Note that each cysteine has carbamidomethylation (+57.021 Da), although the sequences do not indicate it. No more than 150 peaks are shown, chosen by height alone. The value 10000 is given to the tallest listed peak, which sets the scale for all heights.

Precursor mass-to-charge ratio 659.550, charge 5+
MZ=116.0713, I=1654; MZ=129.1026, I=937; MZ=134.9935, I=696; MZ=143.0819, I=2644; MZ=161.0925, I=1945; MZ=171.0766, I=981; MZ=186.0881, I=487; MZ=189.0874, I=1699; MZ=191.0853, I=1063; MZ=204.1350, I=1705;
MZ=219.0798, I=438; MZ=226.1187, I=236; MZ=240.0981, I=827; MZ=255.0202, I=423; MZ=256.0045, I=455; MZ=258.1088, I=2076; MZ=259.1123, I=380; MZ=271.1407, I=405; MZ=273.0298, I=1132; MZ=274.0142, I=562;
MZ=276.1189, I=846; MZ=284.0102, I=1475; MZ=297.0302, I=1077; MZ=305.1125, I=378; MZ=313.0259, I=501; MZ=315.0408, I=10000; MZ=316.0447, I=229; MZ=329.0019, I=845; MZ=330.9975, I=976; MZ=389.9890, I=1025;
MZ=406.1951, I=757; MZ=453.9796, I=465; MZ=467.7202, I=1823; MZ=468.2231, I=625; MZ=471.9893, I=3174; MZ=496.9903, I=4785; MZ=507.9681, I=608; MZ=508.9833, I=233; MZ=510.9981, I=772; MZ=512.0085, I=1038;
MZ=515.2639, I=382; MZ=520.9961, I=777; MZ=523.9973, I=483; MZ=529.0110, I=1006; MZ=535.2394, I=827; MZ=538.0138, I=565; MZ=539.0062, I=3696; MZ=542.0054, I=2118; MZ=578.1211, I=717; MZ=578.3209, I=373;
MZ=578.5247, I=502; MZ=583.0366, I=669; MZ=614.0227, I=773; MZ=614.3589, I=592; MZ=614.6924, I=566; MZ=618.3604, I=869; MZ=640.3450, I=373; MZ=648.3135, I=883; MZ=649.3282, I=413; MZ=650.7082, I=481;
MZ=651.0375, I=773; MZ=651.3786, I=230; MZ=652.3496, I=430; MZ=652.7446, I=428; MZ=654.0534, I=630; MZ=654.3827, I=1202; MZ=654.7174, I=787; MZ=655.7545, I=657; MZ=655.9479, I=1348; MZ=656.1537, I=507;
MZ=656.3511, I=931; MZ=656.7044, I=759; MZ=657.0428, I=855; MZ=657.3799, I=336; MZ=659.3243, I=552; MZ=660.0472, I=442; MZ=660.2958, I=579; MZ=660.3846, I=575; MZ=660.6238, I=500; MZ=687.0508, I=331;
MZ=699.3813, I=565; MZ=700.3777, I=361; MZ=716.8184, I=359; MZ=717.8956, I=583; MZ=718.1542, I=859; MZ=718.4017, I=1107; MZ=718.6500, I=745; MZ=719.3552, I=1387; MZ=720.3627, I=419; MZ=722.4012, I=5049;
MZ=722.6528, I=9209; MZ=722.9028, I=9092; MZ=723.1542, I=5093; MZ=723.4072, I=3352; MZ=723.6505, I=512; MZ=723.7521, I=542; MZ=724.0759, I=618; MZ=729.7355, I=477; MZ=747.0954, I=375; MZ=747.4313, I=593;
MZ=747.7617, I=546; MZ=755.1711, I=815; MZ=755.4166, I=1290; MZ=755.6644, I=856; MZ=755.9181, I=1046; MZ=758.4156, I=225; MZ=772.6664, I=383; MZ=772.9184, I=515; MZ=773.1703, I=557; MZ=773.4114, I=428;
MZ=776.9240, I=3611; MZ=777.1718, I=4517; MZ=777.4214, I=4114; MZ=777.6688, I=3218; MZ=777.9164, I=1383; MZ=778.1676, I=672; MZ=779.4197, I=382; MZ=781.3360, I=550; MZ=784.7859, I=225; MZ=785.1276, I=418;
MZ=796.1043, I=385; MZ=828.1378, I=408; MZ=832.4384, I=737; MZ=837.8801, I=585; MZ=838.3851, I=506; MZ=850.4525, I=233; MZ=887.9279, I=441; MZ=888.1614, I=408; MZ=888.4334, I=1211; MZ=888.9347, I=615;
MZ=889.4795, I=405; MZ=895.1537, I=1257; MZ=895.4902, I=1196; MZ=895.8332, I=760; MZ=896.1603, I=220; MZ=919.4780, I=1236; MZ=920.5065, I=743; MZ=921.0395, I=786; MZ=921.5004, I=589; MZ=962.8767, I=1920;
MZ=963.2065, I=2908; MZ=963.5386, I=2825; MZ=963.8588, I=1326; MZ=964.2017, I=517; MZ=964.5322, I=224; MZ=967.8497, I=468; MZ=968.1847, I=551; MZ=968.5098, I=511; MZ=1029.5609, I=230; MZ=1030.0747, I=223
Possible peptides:
1. STSMPQLGERSGVIRVKQ[Deamidated]YKQSLAIESDGK, very weak
2. STSMPQ[Deamidated]LGERSGVIRVKQYKQSLAIESDGK, very weak
3. STSMPQLGERSGVIRVKQYKQ[Deamidated]SLAIESDGK, very weak
4. STSMPQLGERSGVIRVKQYKQSLAIESDGK via the M+1 peak, very weak
Protein: Phosphatidylcholine transfer protein (PCTP, Q9UKL6)
Residues: 137-166
What each peak is, taking the likeliest candidate:
258.1088: b3-H2O+
161.0925: a2+
204.1350: y2+
189.0874: b2+
719.3552: y7+
655.9479: parent-H2O^5
919.4780: y9+
171.0766: b2-H2O+
129.1026: y1-H2O+
656.3511: parent-NH3^5 isotope
648.3135: y6+
276.1189: b3+
535.2394: y5+
406.1951: y4+
920.5065: b25+++
832.4384: y8+
656.1537: parent-NH3^5
720.3627: y7+ isotope
888.1614: y24+++
515.2639: y10-H2O++
259.1123: b3-H2O+ isotope
850.4525: y23+++

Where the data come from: Species: Homo sapiens. Proteins were subjected to digestion with trypsin. Fragmentation used: HCD.